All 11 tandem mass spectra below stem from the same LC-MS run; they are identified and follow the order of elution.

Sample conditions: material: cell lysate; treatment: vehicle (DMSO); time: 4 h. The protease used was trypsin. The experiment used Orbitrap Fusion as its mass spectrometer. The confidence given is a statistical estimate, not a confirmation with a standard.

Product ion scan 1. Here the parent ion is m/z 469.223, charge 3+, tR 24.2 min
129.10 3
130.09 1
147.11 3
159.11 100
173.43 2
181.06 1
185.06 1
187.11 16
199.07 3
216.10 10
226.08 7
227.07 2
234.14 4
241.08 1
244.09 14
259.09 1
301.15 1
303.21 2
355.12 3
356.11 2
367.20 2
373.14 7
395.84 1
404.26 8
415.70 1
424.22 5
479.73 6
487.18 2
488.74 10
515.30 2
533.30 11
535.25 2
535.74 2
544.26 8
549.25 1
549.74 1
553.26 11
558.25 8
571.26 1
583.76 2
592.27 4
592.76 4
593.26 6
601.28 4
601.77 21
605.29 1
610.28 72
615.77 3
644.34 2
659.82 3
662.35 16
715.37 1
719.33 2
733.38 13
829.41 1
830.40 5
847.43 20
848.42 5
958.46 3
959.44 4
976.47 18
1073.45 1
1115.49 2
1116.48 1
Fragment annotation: 129.10: y1-H2O; 130.09: y1-NH3; 147.11: y1; 159.11: a2; 187.11: b2; 216.10: internal-NE-CO; 226.08: internal-NE-H2O; 241.08: internal-EE-H2O; 244.09: internal-NE; 259.09: internal-EE; 301.15: b3; 303.21: y2; 355.12: internal-NEE-H2O; 367.20: y6++; 373.14: internal-NEE; 404.26: y3; 415.70: y7-NH3++; 424.22: y7++; 479.73: y8-H2O++; 487.18: internal-NEEN; 488.74: y8++; 515.30: y4-H2O; 533.30: y4; 544.26: y9-H2O++; 553.26: y9++; 601.28: y10-H2O++; 601.77: y10-NH3++; 610.28: y10++; 644.34: y5-H2O; 659.82: y11++; 662.35: y5; 715.37: y6-H2O; 733.38: y6; 829.41: y7-H2O; 830.40: y7-NH3; 847.43: y7; 958.46: y8-H2O; 959.44: y8-NH3; 976.47: y8
Peptide: SVNEENAEETRK [99%]

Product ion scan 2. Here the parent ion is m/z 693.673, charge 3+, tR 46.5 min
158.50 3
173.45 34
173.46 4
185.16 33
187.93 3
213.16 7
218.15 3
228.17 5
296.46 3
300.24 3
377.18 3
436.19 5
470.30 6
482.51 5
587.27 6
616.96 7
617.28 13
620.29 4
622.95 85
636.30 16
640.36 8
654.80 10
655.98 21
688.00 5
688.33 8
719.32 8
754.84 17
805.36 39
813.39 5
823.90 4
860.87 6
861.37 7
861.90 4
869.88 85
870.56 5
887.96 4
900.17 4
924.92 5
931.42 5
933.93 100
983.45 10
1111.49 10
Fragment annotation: 185.16: a2; 213.16: b2; 218.15: y2; 228.17: internal-VK; 436.19: y4; 470.30: b4; 622.95: y17+++; 636.30: y6; 654.80: y12++; 655.98: y18+++; 688.00: parent-NH3+++; 688.33: parent-NH3+++ iso1; 719.32: y13++; 754.84: y14++; 805.36: y15++; 860.87: y16-H2O++; 861.37: y16-NH3++; 869.88: y16++; 924.92: y17-H2O++; 931.42: b17++; 933.93: y17++; 983.45: y18++
Peptide: IVKETAEATRDNDSLGC[+58.0055]AK [90%]

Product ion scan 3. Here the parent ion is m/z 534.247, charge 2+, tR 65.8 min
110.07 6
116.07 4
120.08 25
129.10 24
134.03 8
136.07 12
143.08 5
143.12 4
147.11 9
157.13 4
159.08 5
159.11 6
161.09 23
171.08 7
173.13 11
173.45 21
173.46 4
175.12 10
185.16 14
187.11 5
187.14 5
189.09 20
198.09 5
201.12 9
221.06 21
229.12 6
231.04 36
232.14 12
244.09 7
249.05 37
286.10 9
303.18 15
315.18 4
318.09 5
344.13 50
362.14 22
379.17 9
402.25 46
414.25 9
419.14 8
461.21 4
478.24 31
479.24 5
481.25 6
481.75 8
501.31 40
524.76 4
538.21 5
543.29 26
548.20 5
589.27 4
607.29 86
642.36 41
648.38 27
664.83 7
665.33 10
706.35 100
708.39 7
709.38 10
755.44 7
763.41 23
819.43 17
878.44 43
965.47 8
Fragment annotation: 134.03: a1; 173.13: internal-SI-CO; 175.12: y1; 201.12: internal-SI; 221.06: a2; 229.12: internal-VE; 231.04: b2-H2O; 232.14: y2; 249.05: b2; 315.18: y3-CH4SO; 344.13: b3-H2O; 362.14: b3; 379.17: y3; 414.25: y4-CH4SO; 461.21: b4; 478.24: y4; 543.29: y5-CH4SO; 589.27: y5-H2O; 607.29: y5; 642.36: y6-CH4SO; 706.35: y6; 755.44: y7-CH4SO; 819.43: y7
Peptide: C[+58.0055]SIVEVM[+15.9949]GR [90%]

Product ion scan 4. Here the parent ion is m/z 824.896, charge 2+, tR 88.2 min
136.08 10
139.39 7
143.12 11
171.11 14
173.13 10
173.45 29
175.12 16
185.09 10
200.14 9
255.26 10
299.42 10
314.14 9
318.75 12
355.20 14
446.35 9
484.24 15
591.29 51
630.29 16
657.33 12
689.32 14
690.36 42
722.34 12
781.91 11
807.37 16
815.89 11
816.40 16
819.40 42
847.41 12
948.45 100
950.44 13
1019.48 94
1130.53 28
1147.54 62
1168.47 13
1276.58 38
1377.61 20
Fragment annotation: 143.12: a2; 171.11: b2; 175.12: y1; 355.20: b4-H2O; 484.24: b5-H2O; 591.29: y5; 689.32: y12++; 690.36: y6; 815.89: parent-H2O++; 819.40: y7; 948.45: y8; 1019.48: y9; 1130.53: y10-NH3; 1147.54: y10; 1276.58: y11
Peptide: VATTEQAEEVC[+58.0055]AAIR [90%]

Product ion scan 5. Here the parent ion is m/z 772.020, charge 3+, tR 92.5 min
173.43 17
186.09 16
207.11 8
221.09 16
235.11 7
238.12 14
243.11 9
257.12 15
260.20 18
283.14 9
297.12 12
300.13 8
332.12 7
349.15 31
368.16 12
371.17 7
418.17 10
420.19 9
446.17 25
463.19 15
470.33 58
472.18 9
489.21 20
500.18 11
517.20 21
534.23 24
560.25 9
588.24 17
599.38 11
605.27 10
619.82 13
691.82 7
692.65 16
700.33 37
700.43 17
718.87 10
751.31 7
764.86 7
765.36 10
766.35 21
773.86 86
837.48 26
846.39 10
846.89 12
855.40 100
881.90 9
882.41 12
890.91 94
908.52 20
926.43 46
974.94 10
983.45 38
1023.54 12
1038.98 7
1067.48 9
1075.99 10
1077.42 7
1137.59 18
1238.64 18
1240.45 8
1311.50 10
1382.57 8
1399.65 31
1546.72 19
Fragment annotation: 186.09: internal-GQ; 207.11: internal-AY-CO; 221.09: b2; 235.11: internal-AY; 243.11: internal-QN; 257.12: internal-NAA; 260.20: y2; 300.13: internal-GQN; 332.12: b3-NH3; 349.15: b3; 368.16: internal-HTE; 371.17: internal-GQNA; 420.19: internal-NAAY; 446.17: b4-NH3; 463.19: b4; 470.33: y4; 517.20: b5-NH3; 534.23: b5; 588.24: b6-NH3; 599.38: y5; 605.27: b6; 619.82: y11++; 691.82: y12-NH3++; 700.33: y12++; 700.43: y6; 764.86: y13-H2O++; 765.36: y13-H2O++ iso1; 766.35: parent-NH3+++; 773.86: y13++; 837.48: y7; 846.39: y14-H2O++; 846.89: y14-NH3++; 855.40: y14++; 881.90: y15-H2O++; 882.41: y15-NH3++; 890.91: y15++; 908.52: y8; 926.43: y16++; 974.94: y17-NH3++; 983.45: y17++; 1023.54: y9; 1038.98: y18-NH3++; 1067.48: y19-NH3++; 1075.99: y19++; 1137.59: y10; 1238.64: y11; 1399.65: y12; 1546.72: y13
Peptide: YGQNAAYFC[+58.0055]TNDAHTEPLLK [90%]

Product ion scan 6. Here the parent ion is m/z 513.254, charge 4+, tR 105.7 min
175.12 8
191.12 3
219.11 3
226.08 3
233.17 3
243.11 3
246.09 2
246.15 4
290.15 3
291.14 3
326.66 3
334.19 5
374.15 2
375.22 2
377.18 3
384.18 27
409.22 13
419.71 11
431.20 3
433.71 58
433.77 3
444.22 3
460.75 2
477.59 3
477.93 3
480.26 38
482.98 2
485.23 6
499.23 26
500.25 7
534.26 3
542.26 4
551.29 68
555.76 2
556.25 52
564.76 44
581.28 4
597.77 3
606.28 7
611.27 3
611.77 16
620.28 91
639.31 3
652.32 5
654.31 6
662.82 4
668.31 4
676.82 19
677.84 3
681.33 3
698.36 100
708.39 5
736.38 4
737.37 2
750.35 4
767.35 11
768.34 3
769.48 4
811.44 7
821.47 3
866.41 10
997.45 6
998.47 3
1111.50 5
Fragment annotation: 175.12: y1; 191.12: internal-FA-CO; 219.11: internal-FA; 243.11: internal-NQ; 246.09: internal-MN; 246.15: y2; 290.15: internal-FAA; 291.14: b5++; 326.66: b6++; 374.15: internal-MNQ; 377.18: internal-AAYA; 384.18: b7++; 409.22: y3; 431.20: y15++++; 433.71: b8++; 444.22: b4; 480.26: y4; 499.23: b9++; 551.29: y5; 556.25: b10++; 581.28: b5; 611.27: b11-H2O++; 611.77: b11-NH3++; 620.28: b11++; 652.32: b6; 668.31: b12-NH3++; 676.82: b12++; 681.33: y6-NH3; 698.36: y6; 750.35: b13++; 767.35: b7; 811.44: y7; 866.41: b8; 997.45: b9; 1111.50: b10
Peptide: TRADHADVMNQLFAAYAR [99%]

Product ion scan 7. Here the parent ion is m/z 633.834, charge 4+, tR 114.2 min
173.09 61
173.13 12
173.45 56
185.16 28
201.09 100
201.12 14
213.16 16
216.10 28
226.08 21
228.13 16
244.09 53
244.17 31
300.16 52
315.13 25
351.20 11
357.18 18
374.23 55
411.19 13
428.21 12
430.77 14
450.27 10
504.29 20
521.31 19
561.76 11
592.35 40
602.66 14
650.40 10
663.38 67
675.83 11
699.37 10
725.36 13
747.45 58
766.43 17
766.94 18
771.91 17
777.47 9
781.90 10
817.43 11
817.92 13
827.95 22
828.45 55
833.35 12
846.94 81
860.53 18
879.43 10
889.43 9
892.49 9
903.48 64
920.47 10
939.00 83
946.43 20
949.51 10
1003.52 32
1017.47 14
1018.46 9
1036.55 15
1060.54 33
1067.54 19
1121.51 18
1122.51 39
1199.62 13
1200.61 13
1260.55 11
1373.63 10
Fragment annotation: 173.09: a2; 185.16: internal-VL-CO; 201.09: b2; 213.16: internal-VL; 216.10: internal-NE-CO; 226.08: internal-NE-H2O; 228.13: internal-LN; 244.09: internal-NE; 244.17: y2; 300.16: b3; 315.13: internal-NEA; 357.18: internal-LNE; 374.23: y7++; 428.21: internal-LNEA; 430.77: y8++; 504.29: internal-PGLHV; 602.66: y16+++; 650.40: y6; 747.45: y7; 766.43: y14++; 766.94: y14++ iso1; 846.94: y15++; 860.53: y8; 903.48: y16++; 939.00: y17++; 1003.52: y18++; 1060.54: y19++
Peptide: AEVLNEALC[+58.0055]TARVEDLPGLHVPK [90%]

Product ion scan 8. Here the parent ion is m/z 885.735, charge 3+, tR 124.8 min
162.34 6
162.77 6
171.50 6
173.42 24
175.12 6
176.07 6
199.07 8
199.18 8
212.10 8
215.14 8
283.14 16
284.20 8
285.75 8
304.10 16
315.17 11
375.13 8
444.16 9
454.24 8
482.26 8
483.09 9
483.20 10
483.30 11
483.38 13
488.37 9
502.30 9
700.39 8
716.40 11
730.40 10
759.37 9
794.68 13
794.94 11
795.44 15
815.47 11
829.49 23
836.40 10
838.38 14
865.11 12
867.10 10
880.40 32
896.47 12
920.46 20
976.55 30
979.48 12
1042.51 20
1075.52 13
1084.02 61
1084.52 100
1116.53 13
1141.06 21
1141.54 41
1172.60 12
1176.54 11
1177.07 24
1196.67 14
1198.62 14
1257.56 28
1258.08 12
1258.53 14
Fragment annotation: 283.14: internal-ANP; 304.10: b3; 375.13: b4; 716.40: y6; 829.49: y7; 838.38: y21+++; 920.46: y15++; 976.55: y8; 1075.52: y18-NH3++; 1084.02: y18++; 1084.52: y18++ iso1; 1141.06: y19++; 1176.54: y20++
Peptide: AAC[+58.0055]ANPDDC[+58.0055]RDFANVFLNELGRK [90%]

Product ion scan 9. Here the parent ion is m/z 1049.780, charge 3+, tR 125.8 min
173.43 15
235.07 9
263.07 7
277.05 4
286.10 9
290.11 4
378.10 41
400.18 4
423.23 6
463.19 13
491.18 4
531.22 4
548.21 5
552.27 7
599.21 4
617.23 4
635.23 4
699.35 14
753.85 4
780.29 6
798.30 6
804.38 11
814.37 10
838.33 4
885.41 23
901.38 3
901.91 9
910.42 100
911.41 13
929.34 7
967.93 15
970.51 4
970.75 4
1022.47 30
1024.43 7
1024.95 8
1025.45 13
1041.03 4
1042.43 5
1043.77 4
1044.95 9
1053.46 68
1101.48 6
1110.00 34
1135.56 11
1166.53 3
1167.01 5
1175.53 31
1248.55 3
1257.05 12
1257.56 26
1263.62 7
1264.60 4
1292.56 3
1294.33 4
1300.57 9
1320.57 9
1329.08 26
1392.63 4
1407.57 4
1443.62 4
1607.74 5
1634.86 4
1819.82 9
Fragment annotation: 235.07: a2; 263.07: b2; 277.05: internal-C[+58.0055]D; 378.10: b3; 400.18: internal-LGND; 423.23: y3; 463.19: a4; 491.18: b4; 548.21: b5; 617.23: b6-H2O; 635.23: b6; 699.35: y5; 753.85: y12++; 780.29: b7-H2O; 798.30: b7; 804.38: y13++; 814.37: y6; 885.41: y7; 901.91: y15-NH3++; 910.42: y15++; 929.34: b8; 967.93: y16++; 1022.47: y8; 1024.95: y17++; 1025.45: y17++ iso1; 1042.43: b9; 1043.77: parent-H2O+++; 1044.95: y18-NH3++; 1053.46: y18++; 1101.48: y19-NH3++; 1110.00: y19++; 1135.56: y9; 1166.53: y20-H2O++; 1167.01: y20-NH3++; 1175.53: y20++; 1248.55: y21-NH3++; 1257.05: y21++; 1257.56: y21++ iso1; 1263.62: y10; 1300.57: y22++; 1320.57: y23-NH3++; 1329.08: y23++; 1607.74: y13; 1819.82: y15
Peptide: TC[+58.0055]DIGSYMLGNDPDTNEQLHADFEFTR [90%]

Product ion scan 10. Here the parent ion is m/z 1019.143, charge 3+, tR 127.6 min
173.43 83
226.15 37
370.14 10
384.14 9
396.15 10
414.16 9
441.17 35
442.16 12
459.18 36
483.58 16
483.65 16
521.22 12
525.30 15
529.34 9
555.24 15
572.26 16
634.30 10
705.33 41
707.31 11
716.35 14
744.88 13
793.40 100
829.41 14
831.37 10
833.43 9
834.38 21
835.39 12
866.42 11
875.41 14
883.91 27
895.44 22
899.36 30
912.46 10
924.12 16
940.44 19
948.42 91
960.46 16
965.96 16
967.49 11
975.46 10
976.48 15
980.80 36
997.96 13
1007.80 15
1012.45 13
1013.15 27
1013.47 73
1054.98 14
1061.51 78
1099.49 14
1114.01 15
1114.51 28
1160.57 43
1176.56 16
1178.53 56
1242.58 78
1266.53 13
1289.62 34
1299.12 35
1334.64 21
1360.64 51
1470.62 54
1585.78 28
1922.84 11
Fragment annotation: 226.15: internal-PK; 370.14: b4-H2O; 441.17: b5-H2O; 442.16: b5-NH3; 459.18: b5; 521.22: y4; 525.30: internal-PKAEV; 555.24: b6-NH3; 572.26: b6; 634.30: y5; 705.33: y6; 744.88: y13++; 793.40: y14++; 829.41: b8; 834.38: y7; 883.91: b16++; 895.44: y16++; 948.42: y8; 976.48: b9; 980.80: y26+++; 997.96: b18++; 1013.15: parent-H2O+++; 1013.47: parent-NH3+++; 1061.51: y9; 1114.01: y19++; 1114.51: y19++ iso1; 1160.57: y10; 1178.53: y20++; 1242.58: y21++; 1266.53: b11; 1289.62: y11; 1299.12: y22++; 1334.64: y23++; 1360.64: y12; 1470.62: b13; 1585.78: y14
Peptide: DGNTAIKEFC[+58.0055]EGFPKAEVLNEALC[+58.0055]NAR [90%]

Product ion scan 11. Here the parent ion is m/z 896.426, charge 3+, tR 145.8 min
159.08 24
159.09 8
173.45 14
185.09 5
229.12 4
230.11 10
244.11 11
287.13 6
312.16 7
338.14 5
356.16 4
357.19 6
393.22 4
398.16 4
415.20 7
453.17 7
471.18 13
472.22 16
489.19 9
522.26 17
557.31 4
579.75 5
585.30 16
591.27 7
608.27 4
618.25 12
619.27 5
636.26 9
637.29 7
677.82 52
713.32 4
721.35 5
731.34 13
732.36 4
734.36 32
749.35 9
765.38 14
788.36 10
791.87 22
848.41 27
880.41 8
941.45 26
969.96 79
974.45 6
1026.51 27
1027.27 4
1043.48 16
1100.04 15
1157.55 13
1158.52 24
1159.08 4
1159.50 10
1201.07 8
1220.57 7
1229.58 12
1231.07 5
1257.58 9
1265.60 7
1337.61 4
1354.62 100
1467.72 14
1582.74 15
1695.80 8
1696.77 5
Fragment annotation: 159.08: b2; 159.09: imm(W); 229.12: internal-ID; 230.11: b3; 244.11: internal-GW; 287.13: b4; 312.16: internal-PVD; 356.16: b5-H2O; 357.19: internal-LGW; 393.22: y3; 415.20: internal-WID; 471.18: b6-H2O; 472.22: internal-GWID; 489.19: b6; 522.26: y4; 579.75: y9++; 618.25: b7-H2O; 619.27: y5-H2O; 636.26: b7; 637.29: y5; 677.82: y11++; 721.35: a8; 731.34: b8-H2O; 734.36: y12++; 749.35: b8; 765.38: y6; 788.36: b9-H2O; 791.87: y13++; 848.41: y14++; 880.41: y7; 941.45: y15++; 969.96: y16++; 974.45: b10-H2O; 1026.51: y17++; 1043.48: y8; 1100.04: y18++; 1157.55: y19++; 1158.52: y9; 1201.07: y20++; 1220.57: b12; 1229.58: y21++; 1257.58: y10; 1337.61: y11-NH3; 1354.62: y11; 1467.72: y12; 1582.74: y13; 1695.80: y14
Peptide: TGAGSDFLGWIDLPVDYDKDEFAR [99%]